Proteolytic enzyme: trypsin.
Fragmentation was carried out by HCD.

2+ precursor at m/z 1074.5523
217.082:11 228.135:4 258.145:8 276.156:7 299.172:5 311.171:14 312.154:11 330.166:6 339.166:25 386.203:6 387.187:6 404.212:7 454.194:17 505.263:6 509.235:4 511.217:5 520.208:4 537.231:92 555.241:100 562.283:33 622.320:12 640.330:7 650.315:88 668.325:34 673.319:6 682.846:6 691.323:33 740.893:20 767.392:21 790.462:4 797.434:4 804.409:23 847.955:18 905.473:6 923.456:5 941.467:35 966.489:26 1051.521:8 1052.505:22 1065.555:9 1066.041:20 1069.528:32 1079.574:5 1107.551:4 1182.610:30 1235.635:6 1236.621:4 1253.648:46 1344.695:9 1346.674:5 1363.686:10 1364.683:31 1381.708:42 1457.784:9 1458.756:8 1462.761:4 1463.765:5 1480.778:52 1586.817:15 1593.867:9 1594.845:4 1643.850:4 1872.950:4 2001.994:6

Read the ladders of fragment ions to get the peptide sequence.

The precursor at m/z 1074.5523, charge 2+, has a neutral mass of 2147.090 Da.

y-ion ladder, read starting at the C-terminus, from H2O plus a proton (19.018):
y2 276.156: +257.138 = a gap (could be E + K, or R + T, in either order)
y3 404.212: +128.056 = Q
y4 505.263: +101.051 = T
y5 562.283: +57.020 = G
y6 691.323: +129.040 = E
y7 804.409: +113.086 = L/I
y8 941.467: +137.058 = H
y9 1069.528: +128.061 = Q
y10 1182.610: +113.082 = L/I
y11 1253.648: +71.038 = A
y12 1381.708: +128.060 = Q
y13 1480.778: +99.070 = V
y14 1593.867: +113.089 = L/I
Final y -> MH+: 554.23 = a stretch that the mass alone does not identify

b series, read from the N-terminus, starting from a proton (1.007):
b? 339.166: +338.159 = a stretch that the mass alone does not identify
b? 454.194: +115.028 = D
b? 555.241: +101.047 = T
b? 668.325: +113.084 = L/I
b? 767.392: +99.067 = V
b? 966.489: +199.097 = a gap (could be A + Q, in either order)
b? 1079.574: +113.085 = L/I
b? 1344.695: +265.121 = a gap (could be H + Q, in either order)
b? 1457.784: +113.089 = L/I
b? 1586.817: +129.033 = E
b? 1643.850: +57.033 = G
b? 1872.950: +229.100 = a gap (could be Q + T, in either order)
b? 2001.994: +129.044 = E
Taking water and the last b ion from MH+ leaves 128.09 = K

Putting the steps together: (338.159 Da)DTLVQALQHLEGTQEK. This is not a full sequence. L is written for L/I.

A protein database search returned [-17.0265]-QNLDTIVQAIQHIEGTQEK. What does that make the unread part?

338.159 = [-17.0265]-QNL (calculated 338.159)
Calculated mass 2147.086 Da; observed 2147.090 Da.

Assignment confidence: high
Labelled peaks:
| m/z | ion |
|---|---|
| 217.082 | int. DT |
| 228.135 | int. NL |
| 258.145 | y2-H2O |
| 276.156 | y2 |
| 299.172 | int. VQA |
| 311.171 | a3 |
| 312.154 | int. LDT-H2O |
| 330.166 | int. LDT |
| 339.166 | b3 |
| 386.203 | y3-H2O |
| 387.187 | y3-NH3 |
| 404.212 | y3 |
| 454.194 | b4 |
| 505.263 | y4 |
| 537.231 | b5-H2O |
| 555.241 | b5 |
| 562.283 | y5 |
| 640.330 | a6 |
| 650.315 | b6-H2O |
| 668.325 | b6 |
| 673.319 | y6-H2O |
| 682.846 | y12-NH3++ |
| 691.323 | y6 |
| 740.893 | y13++ |
| 767.392 | b7 |
| 797.434 | y14++ |
| 804.409 | y7 |
| 847.955 | y15++ |
| 905.473 | y16++ |
| 923.456 | y8-H2O |
| 941.467 | y8 |
| 966.489 | b9 |
| 1051.521 | y9-H2O |
| 1052.505 | y9-NH3 |
| 1065.555 | p-H2O++ |
| 1066.041 | p-NH3++ |
| 1069.528 | y9 |
| 1079.574 | b10 |
| 1182.610 | y10 |
| 1235.635 | y11-H2O |
| 1236.621 | y11-NH3 |
| 1253.648 | y11 |
| 1344.695 | b12 |
| 1363.686 | y12-H2O |
| 1364.683 | y12-NH3 |
| 1381.708 | y12 |
| 1457.784 | b13 |
| 1462.761 | y13-H2O |
| 1463.765 | y13-H2O M+1 |
| 1480.778 | y13 |
| 1586.817 | b14 |
| 1593.867 | y14 |
| 1643.850 | b15 |
| 1872.950 | b17 |
| 2001.994 | b18 |